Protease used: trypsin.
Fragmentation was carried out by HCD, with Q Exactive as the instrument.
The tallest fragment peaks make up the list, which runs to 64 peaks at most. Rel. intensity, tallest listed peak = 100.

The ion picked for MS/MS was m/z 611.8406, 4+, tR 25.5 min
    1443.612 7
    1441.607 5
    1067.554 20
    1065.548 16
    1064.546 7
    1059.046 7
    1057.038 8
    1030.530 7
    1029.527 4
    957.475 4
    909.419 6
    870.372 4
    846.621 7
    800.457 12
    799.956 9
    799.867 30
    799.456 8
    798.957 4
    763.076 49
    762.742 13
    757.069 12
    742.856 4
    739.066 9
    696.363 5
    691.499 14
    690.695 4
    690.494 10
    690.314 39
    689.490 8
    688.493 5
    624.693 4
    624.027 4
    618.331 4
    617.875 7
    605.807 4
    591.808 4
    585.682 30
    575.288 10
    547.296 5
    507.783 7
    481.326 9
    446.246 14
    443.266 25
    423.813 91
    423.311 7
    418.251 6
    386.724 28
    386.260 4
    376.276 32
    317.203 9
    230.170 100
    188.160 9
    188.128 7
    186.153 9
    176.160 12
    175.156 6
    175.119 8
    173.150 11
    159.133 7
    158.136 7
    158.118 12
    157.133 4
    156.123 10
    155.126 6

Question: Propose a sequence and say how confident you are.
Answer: (+229.16)-SEEDM(+31.99)K(+229.16)GSEDLK(+229.16)K(+229.16)
ID confidence: fairly confident

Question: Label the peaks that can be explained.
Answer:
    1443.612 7 none
    1441.607 5 none
    1067.554 20 none
    1065.548 16 none
    1064.546 7 none
    1059.046 7 none
    1057.038 8 none
    1030.530 7 none
    1029.527 4 none
    957.475 4 none
    909.419 6 none
    870.372 4 none
    846.621 7 y3+
    800.457 12 none
    799.956 9 none
    799.867 30 b10++
    799.456 8 none
    798.957 4 none
    763.076 49 none
    762.742 13 none
    757.069 12 none
    742.856 4 none
    739.066 9 none
    696.363 5 none
    691.499 14 none
    690.695 4 none
    690.494 10 none
    690.314 39 b4+
    689.490 8 none
    688.493 5 none
    624.693 4 none
    624.027 4 y10+++
    618.331 4 none
    617.875 7 y7++
    605.807 4 b6++
    591.808 4 none
    585.682 30 y9+++
    575.288 10 b3+
    547.296 5 a3+
    507.783 7 none
    481.326 9 y4++
    446.246 14 b2+
    443.266 25 none
    423.813 91 y3++
    423.311 7 none
    418.251 6 a2+
    386.724 28 none
    386.260 4 none
    376.276 32 y1+
    317.203 9 b1+
    230.170 100 cleaved tag
    188.160 9 none
    188.128 7 none
    186.153 9 none
    176.160 12 none
    175.156 6 none
    175.119 8 none
    173.150 11 none
    159.133 7 none
    158.136 7 none
    158.118 12 none
    157.133 4 none
    156.123 10 none
    155.126 6 none

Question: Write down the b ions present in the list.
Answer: b1, b2, b3, b4, b6 and b10.

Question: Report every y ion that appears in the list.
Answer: y1, y3, y4, y7, y9 and y10.

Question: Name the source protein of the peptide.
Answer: Myoglobin (Mb, P04247), residues 52 to 64.